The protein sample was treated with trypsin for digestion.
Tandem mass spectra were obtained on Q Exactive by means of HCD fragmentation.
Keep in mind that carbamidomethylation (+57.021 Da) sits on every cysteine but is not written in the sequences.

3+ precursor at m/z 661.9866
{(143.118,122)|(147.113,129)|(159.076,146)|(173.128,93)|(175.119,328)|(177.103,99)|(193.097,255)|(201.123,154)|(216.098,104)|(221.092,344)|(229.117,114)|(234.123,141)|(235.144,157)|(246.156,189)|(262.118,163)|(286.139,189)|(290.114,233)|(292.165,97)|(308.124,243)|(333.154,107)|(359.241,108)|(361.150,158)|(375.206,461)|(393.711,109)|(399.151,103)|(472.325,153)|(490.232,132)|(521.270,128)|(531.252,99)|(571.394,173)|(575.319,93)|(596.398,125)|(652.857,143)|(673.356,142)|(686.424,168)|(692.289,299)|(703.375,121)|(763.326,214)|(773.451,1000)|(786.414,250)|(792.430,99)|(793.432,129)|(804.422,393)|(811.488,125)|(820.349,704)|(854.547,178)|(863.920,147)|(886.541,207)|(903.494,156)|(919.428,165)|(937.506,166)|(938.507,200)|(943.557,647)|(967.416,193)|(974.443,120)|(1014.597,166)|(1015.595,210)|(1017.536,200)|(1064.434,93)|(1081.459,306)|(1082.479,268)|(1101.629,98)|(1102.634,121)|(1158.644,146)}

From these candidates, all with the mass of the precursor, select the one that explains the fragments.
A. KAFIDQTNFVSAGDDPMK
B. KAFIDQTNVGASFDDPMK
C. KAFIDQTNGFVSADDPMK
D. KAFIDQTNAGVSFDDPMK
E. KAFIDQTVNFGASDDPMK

Option E: KAFIDQTVNFGASDDPMK. How many b and y ions does each candidate match? 8 for A, 9 for B, 8 for C, 7 for D and 14 for E.

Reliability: almost certain
Peak identities:
m/z 147.113: y1
m/z 216.098: internal-GAS
m/z 375.206: y3
m/z 393.711: b7-H2O^2+
m/z 490.232: y4
m/z 575.319: b5
m/z 692.289: y6
m/z 703.375: b6
m/z 763.326: y7
m/z 786.414: b7-H2O
m/z 804.422: b7
m/z 820.349: y8
m/z 903.494: b8
m/z 919.428: b17^2+
m/z 967.416: y9
m/z 1017.536: b9
m/z 1064.434: y10-NH3
m/z 1081.459: y10
Probably mixed in: YGSAGISDVLIAR/2 at m/z 661.36, with y1 175.119, b2 221.092, y2 246.156, b3 308.124, y3 359.241, y4 472.325, y5 571.394, y7 773.451, y9 943.557, y10 1014.597, y11 1101.629, y12 1158.644